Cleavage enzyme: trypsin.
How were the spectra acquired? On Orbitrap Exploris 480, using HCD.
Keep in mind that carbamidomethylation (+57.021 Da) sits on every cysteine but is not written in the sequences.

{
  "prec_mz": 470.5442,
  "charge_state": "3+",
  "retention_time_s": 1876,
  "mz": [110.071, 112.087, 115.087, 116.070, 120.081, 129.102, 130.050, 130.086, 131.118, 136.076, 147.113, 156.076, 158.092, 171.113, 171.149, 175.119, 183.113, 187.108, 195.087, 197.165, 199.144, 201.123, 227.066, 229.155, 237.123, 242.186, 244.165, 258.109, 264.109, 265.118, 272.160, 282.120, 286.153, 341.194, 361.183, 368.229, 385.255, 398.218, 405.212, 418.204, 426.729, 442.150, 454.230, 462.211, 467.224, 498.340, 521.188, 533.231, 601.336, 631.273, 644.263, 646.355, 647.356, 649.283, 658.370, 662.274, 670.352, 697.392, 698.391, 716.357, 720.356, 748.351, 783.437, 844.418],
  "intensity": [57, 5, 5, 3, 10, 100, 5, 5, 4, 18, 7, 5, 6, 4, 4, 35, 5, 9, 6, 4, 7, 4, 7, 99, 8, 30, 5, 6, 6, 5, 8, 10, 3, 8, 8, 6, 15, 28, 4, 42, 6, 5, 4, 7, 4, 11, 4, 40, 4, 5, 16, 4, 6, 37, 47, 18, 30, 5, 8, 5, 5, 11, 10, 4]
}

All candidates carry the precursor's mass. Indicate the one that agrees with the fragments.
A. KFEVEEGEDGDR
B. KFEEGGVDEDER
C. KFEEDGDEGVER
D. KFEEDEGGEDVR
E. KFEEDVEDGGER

E, namely KFEEDVEDGGER. Matched b and y ions per candidate: 2 for A, 2 for B, 3 for C, 3 for D and 8 for E.

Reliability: high, 99%
Peaks accounted for:
mz,ion
112.087,immonium R-NH3
120.081,immonium F
158.092,y1-NH3
175.119,y1
286.153,y2-H2O
361.183,y3
405.212,b3
418.204,y4
521.188,int FEED
533.231,y5
631.273,b5-H2O
644.263,y6-H2O
649.283,b5
662.274,y6
720.356,a6
748.351,b6